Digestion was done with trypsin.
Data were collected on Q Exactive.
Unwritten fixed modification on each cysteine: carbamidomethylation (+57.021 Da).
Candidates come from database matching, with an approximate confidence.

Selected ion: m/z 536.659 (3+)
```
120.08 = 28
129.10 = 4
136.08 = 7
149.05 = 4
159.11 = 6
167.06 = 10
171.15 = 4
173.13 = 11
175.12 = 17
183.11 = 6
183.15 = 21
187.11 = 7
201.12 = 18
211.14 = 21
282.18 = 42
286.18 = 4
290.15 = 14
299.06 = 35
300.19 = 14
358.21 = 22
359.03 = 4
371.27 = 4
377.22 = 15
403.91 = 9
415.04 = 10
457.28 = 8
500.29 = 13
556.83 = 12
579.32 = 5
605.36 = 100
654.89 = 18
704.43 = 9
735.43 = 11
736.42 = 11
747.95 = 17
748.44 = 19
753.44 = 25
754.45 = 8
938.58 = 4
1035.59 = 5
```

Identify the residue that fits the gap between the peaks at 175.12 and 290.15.
The match is aspartate (D): gap 115.03, residue mass 115.03.

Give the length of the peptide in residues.
It contains 14 residues.

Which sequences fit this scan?
ISVVPIFVPPLRDR
Reliability: 0.99

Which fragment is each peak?
605.36,y10^2+
282.18,b3-H2O
120.08,imm. F
753.44,y6
358.21,internal PIF
211.14,internal PI
183.15,internal PI-CO
748.44,y13^2+ isotope
201.12,b2
654.89,y11^2+
175.12,y1
747.95,y13^2+
377.22,y6^2+
290.15,y2
300.19,b3
500.29,y8^2+
556.83,y9^2+
736.42,y6-NH3
735.43,y6-H2O
173.13,a2
704.43,y12^2+
457.28,internal VPIF
187.11,internal SV
159.11,internal SV-CO
183.11,b2-H2O
579.32,internal PPLRD
286.18,internal SVV

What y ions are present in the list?
y1, y2, y6, y8, y9, y10, y11, y12 and y13.

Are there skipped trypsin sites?
1 altogether: after R12.

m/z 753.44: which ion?
The peak at m/z 753.44 belongs to y6, i.e. the last 6 residues (PPLRDR), charge 1+.

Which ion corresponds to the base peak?
The signal at m/z 605.36 corresponds to y10^2+, namely the last 10 residues (PIFVPPLRDR), charge 2+.